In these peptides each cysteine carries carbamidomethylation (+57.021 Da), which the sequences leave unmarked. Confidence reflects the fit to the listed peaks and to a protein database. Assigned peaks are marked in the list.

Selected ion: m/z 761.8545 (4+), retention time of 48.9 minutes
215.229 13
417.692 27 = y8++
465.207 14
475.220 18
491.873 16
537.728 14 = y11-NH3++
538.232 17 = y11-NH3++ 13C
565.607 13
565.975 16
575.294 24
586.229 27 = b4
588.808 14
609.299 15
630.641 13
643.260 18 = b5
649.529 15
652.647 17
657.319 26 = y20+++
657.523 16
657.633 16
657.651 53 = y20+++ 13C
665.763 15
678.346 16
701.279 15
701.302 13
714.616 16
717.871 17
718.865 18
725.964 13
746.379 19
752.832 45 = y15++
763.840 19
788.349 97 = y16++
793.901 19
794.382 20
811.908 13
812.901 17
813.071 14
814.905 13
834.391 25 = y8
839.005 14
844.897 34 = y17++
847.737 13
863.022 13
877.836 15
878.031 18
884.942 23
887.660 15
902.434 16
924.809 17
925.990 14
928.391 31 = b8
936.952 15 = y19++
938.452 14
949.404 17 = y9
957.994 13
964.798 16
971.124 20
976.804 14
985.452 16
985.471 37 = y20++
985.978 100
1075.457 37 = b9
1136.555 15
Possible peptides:
- YMQYGEVGFPAIIANNANAADPHHGGSDK | 90%
Modified residues: none
Chemical formula: C133H194N38O43S
Calculated mass: 3043.3883 Da
Mass error: +0.2 ppm
Intensity explained: 38%
Bond coverage: 10 of 28
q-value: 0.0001
Protein: Xaa-Pro dipeptidase (NEF87_002979, A0ABY6HW64)
Protein positions: 194-222
Observed mass: 3043.389 Da
Order taken from the database: Y1-Y4, E6-G8, A11-I12, N15-A20, P22-K29

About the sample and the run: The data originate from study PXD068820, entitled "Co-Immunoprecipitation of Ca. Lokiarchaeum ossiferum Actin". Sample: Candidatus Lokiarchaeum ossiferum. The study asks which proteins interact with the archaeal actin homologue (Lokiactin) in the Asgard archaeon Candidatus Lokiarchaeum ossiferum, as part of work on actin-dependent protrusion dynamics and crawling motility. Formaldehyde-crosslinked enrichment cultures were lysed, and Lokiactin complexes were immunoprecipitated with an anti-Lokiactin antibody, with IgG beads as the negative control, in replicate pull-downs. Conditions of this sample: material: formaldehyde-crosslinked cell lysate; treatment: anti-Lokiactin antibody pull-down; extract: immunoprecipitation, on-bead digest. Digestion enzyme: trypsin. The peptides were measured on timsTOF HT.